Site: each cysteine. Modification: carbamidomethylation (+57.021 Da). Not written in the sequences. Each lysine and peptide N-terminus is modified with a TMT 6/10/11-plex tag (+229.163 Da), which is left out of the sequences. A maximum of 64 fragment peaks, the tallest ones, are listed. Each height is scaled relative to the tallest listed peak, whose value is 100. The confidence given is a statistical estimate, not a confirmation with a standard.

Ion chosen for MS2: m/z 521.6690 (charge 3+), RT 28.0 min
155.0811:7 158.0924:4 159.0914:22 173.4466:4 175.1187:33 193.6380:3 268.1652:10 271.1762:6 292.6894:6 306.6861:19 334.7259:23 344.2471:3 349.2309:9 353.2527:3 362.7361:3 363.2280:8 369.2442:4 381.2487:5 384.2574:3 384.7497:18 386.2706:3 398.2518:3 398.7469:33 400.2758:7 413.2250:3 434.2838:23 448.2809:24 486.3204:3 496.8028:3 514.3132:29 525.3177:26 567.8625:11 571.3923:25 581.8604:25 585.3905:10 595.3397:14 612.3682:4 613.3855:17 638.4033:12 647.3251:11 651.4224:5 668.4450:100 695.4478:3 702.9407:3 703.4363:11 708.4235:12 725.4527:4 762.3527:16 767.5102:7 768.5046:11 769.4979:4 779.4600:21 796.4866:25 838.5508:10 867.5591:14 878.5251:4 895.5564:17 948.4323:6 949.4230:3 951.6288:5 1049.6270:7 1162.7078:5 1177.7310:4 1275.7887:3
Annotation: 155.0811 is internal-PG; 158.0924 is y1-NH3; 175.1187 is y1; 193.6380 is b1++; 268.1652 is internal-AVP; 271.1762 is y2-NH3; 306.6861 is b3++; 334.7259 is y6++; 363.2280 is b4++; 381.2487 is internal-LAVP; 384.2574 is y7++; 386.2706 is b1; 398.7469 is b5++; 448.2809 is b6++; 496.8028 is b7++; 525.3177 is b8++; 571.3923 is y5; 581.8604 is b9++; 595.3397 is b3-NH3; 612.3682 is b3; 638.4033 is b10++; 651.4224 is y6-NH3; 668.4450 is y6; 708.4235 is b4-NH3; 725.4527 is b4; 767.5102 is y7; 779.4600 is b5-NH3; 796.4866 is b5; 838.5508 is y8; 867.5591 is a6; 878.5251 is b6-NH3; 895.5564 is b6; 951.6288 is y9; 1049.6270 is b8; 1162.7078 is b9; 1177.7310 is y11; 1275.7887 is b10
Possible peptides:
1. RPELAVPGLLLR [0.99]
Mods: only the fixed ones; Chemical formula: C69[13C]4H128N19[15N]O17; Calculated mass: 1561.9871 Da; Cleavages seen: 10 of 11; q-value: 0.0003; Measured neutral mass: 1561.985 Da; Residues whose order the peaks leave open: P2-E3
Likely also present: GLNVWDSFTHR [z=3] - 400.2758 is b2; 413.2250 is y3; 613.3855 is b4; 647.3251 is y5; 762.3527 is y6; 948.4323 is y7

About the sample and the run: Organism(s): Arabidopsis thaliana. Conditions of this sample: material: seedling. The peptides result from digestion with trypsin. Tandem mass spectra were obtained on Q Exactive by means of HCD fragmentation.